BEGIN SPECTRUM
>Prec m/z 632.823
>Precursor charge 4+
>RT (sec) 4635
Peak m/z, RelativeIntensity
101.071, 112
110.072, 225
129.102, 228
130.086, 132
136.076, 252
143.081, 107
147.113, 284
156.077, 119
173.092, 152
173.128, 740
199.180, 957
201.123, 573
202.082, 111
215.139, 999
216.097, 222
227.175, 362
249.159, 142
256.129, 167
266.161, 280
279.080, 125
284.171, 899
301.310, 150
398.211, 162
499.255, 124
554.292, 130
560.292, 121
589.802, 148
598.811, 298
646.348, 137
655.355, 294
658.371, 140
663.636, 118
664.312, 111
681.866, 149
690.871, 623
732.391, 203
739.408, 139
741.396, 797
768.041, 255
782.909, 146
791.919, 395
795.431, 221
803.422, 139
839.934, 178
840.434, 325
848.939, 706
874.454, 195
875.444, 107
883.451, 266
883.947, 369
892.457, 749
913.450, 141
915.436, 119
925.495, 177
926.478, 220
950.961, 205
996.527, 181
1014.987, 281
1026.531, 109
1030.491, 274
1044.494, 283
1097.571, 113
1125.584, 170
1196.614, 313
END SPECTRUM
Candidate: ILSSVQAMRTQMQQMHGRMVPV [strong]
Calculated monoisotopic mass: 2527.2644 Da
Bond coverage: 8 of 21
Neutral mass: 2527.263 Da
Order not shown by the fragments: S3-V5, M8-Q14, G17-V20, P21-V22
Fragment ions: {"imm(Q)": 101.071, "imm(H)": 110.072, "a2": 199.180, "y2": 215.139, "b2": 227.175, "y6": 658.371, "y20+++": 768.041, "y7": 795.431, "y15++": 915.436, "y8": 926.478, "y16++": 950.961, "y17++": 1014.987}

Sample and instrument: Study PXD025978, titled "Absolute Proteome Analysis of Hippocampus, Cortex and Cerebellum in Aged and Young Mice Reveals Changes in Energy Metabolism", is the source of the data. organism=Mus musculus. Recorded for this sample: strain: C57BL/10J; extract: SDS lysate, MED FASP LysC and trypsin digest. Digestion: trypsin. Mass spectrometer: Q Exactive HF. Fragmentation method: HCD.